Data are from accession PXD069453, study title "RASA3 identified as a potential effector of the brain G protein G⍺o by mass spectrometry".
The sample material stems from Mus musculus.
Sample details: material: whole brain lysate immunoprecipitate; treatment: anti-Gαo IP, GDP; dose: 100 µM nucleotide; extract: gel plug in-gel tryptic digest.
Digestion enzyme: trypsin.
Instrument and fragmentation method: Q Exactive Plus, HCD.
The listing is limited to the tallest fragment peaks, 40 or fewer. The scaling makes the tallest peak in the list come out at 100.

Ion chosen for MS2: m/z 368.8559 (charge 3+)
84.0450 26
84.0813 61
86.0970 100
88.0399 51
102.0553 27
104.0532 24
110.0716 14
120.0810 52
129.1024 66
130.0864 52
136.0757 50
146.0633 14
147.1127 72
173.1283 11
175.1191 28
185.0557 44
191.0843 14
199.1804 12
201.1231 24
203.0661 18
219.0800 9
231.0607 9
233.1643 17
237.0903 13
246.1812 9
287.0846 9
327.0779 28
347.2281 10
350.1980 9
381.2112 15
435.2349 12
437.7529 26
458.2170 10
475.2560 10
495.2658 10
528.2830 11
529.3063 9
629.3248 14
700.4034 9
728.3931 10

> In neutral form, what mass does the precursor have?
That works out to 1103.546 Da: (m/z − 1.00728) × 3.

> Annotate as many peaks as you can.
  84.0450 imm E-H2O
  84.0813 imm K-NH3
  86.0970 imm L/I
  88.0399 a1
  102.0553 imm E
  129.1024 y1-H2O
  130.0864 y1-NH3
  147.1127 y1
  203.0661 a2
  231.0607 b2
  246.1812 y2
  347.2281 y3
  381.2112 y6^2
  437.7529 y7^2
  495.2658 y8^2

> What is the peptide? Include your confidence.
  DDLREETVK (confidence 0.99)

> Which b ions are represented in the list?
b2.

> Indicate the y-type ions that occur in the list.
y1, y2, y3, y6, y7 and y8.

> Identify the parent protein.
Isoform 2 of Leucine-rich repeat flightless-interacting protein 1 (Lrrfip1, Q3UZ39-2), residues 413 to 421; it is shared, with other genes numbering 3.

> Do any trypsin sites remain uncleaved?
1 skipped, after R4.